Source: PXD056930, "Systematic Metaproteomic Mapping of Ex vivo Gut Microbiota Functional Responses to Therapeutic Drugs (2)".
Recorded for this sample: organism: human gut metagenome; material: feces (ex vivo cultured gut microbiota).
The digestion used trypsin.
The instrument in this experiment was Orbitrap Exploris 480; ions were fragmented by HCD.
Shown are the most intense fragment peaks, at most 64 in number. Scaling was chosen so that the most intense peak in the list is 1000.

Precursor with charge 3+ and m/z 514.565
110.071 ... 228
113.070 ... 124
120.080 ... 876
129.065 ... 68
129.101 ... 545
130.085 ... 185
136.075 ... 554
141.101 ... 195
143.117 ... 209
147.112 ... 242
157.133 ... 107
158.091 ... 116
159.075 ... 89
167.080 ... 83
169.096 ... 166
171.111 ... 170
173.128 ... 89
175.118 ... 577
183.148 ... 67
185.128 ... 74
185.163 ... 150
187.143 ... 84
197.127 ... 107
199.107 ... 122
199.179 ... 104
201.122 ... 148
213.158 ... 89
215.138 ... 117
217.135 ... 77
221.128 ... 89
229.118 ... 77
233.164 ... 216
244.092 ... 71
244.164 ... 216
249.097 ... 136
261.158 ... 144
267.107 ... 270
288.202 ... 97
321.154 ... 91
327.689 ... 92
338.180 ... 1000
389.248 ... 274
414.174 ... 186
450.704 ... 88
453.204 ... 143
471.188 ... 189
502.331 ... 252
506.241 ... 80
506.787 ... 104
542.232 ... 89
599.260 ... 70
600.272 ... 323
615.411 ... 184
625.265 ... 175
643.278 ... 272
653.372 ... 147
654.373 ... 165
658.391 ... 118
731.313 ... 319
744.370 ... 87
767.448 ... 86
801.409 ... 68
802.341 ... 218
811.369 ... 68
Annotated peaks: y1 (175.118), y5 (731.313), b2 (267.107), b3 (414.174), b5 (542.232), b6 (643.278), b8 (811.369), y1-NH3 (158.091), b2-H2O (249.097), b6-H2O (625.265), immonium H (110.071), immonium F (120.080)
Assignment: EHFAGTPAM[Oxidation]FDFR - 0.99
Theoretical neutral mass: 1540.6769 Da | Residues whose order the peaks leave open: E1-H2, A4-G5, P7-A8, M9-F12